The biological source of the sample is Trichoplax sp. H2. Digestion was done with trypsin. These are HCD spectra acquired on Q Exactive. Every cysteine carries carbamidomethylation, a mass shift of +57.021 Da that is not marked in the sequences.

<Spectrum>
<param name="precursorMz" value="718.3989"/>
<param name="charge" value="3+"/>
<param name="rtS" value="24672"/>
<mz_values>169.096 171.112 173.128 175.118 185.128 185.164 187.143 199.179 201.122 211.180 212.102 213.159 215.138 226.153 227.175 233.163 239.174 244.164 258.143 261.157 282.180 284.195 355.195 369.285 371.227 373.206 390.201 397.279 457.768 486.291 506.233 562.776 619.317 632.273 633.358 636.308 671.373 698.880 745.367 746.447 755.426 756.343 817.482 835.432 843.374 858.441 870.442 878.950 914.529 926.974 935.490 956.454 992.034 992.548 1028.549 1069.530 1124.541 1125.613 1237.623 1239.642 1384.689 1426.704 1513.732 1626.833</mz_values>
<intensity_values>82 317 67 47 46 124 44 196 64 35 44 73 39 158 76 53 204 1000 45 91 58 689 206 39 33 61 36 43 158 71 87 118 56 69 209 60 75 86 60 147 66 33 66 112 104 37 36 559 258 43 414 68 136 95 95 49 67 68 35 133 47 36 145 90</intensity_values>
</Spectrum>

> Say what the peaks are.
y2 +PK: 244.164
y3 +E: 373.206
y4 +L: 486.291
y5 +F: 633.358
y6 +I: 746.447
y7 +A: 817.482
y8 +P: 914.529
y8++: 457.768
y12++: 698.880
y13++ +I: 755.426
y14++ +C: 835.432
y15++ +S: 878.950
y16++ +L: 935.490
y17++ +L: 992.034
b2 +GL: 171.112
b3 +L: 284.195
b4 +L: 397.279
b9: 1028.549
b11 +PN: 1239.642
y2-H2O: 226.153
y3-H2O: 355.195
y15-NH3++: 870.442
y16-NH3++: 926.974
a4: 369.285
PA internal: 169.096
LS-CO internal: 173.128
AI internal: 185.128
LL-CO internal: 199.179
LS internal: 201.122
PN internal: 212.102
LL internal: 227.175
IF-CO internal: 233.163
IF internal: 261.157
PAI internal: 282.180
FLE internal: 390.201
PAIFLE internal: 671.373

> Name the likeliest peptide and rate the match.
GLLLSCIRDPNPAIFLEPK
Reliability: 0.99

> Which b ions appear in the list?
b2, b3, b4, b9 and b11.

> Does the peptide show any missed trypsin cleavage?
1, located after R8.

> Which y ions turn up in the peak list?
y2, y3, y4, y5, y6, y7, y8, y12, y13, y14, y15, y16 and y17.